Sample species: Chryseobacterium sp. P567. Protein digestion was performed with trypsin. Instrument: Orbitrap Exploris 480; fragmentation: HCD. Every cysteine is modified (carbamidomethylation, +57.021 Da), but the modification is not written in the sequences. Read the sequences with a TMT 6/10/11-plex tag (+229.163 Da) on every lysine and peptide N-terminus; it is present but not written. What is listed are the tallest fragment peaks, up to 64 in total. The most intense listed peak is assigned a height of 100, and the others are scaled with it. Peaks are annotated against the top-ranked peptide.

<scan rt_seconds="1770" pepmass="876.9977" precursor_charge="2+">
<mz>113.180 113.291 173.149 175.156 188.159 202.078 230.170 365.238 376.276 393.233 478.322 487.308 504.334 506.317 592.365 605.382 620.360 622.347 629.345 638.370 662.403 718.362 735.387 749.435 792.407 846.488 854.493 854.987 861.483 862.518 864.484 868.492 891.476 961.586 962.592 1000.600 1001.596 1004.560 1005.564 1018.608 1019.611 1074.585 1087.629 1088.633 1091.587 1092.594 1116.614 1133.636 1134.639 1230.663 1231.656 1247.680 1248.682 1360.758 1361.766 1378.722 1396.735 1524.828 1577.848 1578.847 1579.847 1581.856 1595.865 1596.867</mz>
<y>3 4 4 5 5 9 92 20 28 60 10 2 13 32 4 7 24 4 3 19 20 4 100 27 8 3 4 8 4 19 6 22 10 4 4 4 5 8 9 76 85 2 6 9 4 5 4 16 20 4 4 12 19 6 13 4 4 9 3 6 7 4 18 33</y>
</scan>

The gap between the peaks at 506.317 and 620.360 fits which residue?
The gap equals 114.043 and corresponds to asparagine (N), which has a residue mass of 114.043.

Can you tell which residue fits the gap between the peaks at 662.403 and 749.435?
The two peaks differ by 87.032; this matches serine (S), residue mass 87.032.

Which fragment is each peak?
mz,ion
230.170,tag ion
365.238,a1
376.276,y1
393.233,b1
478.322,a2
487.308,y2-NH3
504.334,y2
506.317,b2
592.365,a3
605.382,y3
620.360,b3
662.403,y4
718.362,b4-NH3
735.387,b4
749.435,y5
792.407,b5
862.518,y6
868.492,precursor-NH3^2
891.476,b6
961.586,y7
962.592,y7 13C
1000.600,y8-H2O
1004.560,b7
1005.564,b7 13C
1018.608,y8
1019.611,y8 13C
1091.587,b8
1092.594,b8 13C
1116.614,y9-NH3
1133.636,y9
1134.639,y9 13C
1230.663,y10-NH3
1231.656,b10-H2O
1247.680,y10
1248.682,y10 13C
1360.758,y11

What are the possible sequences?
  YINN[Deamidated]GVLSGTQK (near certain, 99%)

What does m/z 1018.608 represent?
m/z 1018.608: y8, the last 8 residues (GVLSGTQK), charge 1+.

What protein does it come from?
RagB/SusD family nutrient uptake outer membrane protein (EG352_09535, A0AAD1DV30, Chryseobacterium indologenes), residues 126 to 137; it is shared, with other genes numbering 1.